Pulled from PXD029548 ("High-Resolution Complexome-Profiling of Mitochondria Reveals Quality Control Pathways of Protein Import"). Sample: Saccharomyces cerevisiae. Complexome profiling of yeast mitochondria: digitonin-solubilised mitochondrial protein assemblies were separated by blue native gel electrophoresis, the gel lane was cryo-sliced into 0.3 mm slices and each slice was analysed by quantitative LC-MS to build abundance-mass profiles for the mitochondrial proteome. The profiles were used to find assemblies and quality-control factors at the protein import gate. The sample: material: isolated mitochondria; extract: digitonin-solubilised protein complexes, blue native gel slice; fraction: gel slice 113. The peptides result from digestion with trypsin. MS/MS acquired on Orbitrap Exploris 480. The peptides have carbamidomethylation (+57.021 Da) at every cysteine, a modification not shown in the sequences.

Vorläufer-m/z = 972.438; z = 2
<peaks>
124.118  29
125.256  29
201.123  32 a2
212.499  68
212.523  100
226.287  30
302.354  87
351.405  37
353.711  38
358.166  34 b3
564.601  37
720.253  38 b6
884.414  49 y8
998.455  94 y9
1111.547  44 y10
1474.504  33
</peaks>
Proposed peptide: IDECSDLLNSSTSFNNK - 90%
Mods: only the fixed ones | Molecular formula: C79H126N22O33S | Theoretical neutral mass: 1942.8578 Da | Share of listed intensity explained: 37% | Bonds covered: 5 of 16 | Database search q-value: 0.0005 | Taxon: Saccharomyces cerevisiae | Residues whose order the peaks leave open: I1-E3, C4-D6, S10-K17